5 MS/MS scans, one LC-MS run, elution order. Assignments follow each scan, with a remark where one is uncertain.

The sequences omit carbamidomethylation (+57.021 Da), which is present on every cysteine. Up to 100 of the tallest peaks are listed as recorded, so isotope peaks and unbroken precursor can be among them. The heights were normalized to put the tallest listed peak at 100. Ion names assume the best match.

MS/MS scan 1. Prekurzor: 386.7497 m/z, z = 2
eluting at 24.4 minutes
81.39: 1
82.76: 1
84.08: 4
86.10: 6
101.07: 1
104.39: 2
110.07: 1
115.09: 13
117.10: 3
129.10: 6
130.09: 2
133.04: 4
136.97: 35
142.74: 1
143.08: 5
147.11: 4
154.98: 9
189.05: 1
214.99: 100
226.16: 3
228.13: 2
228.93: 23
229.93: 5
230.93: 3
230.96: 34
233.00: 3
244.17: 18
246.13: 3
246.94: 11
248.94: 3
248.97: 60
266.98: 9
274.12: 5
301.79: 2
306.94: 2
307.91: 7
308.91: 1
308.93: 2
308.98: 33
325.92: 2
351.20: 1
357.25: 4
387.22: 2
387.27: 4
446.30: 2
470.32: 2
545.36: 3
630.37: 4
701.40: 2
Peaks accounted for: no assignments
Rank 1: unassigned
Neutral mass: 771.485 Da

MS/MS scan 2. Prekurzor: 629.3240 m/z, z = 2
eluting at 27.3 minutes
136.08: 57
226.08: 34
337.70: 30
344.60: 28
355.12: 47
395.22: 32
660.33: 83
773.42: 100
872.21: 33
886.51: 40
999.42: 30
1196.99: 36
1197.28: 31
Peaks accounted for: [(226.08, "b2-NH3"), (355.12, "b3-NH3"), (660.33, "y5"), (773.42, "y6"), (886.51, "y7")]
Rank 1: QNEILNEELR (prob. 90%)
Formula: C52H88N16O20; Monoisotopic mass: 1256.6361 Da; Neutral mass: 1256.633 Da

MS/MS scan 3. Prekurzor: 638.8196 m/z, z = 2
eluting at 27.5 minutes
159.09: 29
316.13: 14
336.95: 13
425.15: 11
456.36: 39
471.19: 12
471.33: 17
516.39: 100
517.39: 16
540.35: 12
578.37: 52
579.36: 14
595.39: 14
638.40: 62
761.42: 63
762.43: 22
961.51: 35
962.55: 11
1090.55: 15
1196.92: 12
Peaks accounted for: [(159.09, "immonium W"), (316.13, "b2"), (761.42, "y6"), (762.43, "y6 iso1"), (961.51, "y8"), (1090.55, "y9")]
Rank 1: WEAEPVYVQR (prob. 85%)
Formula: C59H85N15O17; Monoisotopic mass: 1275.6248 Da; Neutral mass: 1275.625 Da

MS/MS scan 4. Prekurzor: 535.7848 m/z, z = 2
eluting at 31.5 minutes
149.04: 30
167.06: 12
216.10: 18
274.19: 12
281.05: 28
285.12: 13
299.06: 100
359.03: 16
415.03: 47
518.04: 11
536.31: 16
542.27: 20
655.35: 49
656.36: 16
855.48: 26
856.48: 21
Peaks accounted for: [(216.10, "b2"), (285.12, "b3-H2O"), (542.27, "y4"), (655.35, "y5"), (656.36, "y5 iso1"), (855.48, "y7"), (856.48, "y7 iso1")]
Rank 1: TNSILFYGR (prob. 90%)
Formula: C49H75N13O14; Monoisotopic mass: 1069.5556 Da; Neutral mass: 1069.555 Da

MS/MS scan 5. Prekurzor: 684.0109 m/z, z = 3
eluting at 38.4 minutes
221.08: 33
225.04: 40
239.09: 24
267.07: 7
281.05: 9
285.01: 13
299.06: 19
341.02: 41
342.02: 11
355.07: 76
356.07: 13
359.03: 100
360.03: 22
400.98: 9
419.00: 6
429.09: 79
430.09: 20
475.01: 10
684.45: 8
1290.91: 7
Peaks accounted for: no assignments
Rank 1: not identified
Neutral mass: 2049.011 Da

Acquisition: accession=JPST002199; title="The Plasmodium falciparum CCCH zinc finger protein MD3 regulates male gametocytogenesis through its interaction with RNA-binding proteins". Recorded for this sample: organism: Plasmodium falciparum. enzyme=trypsin. Fragmentation method: HCD.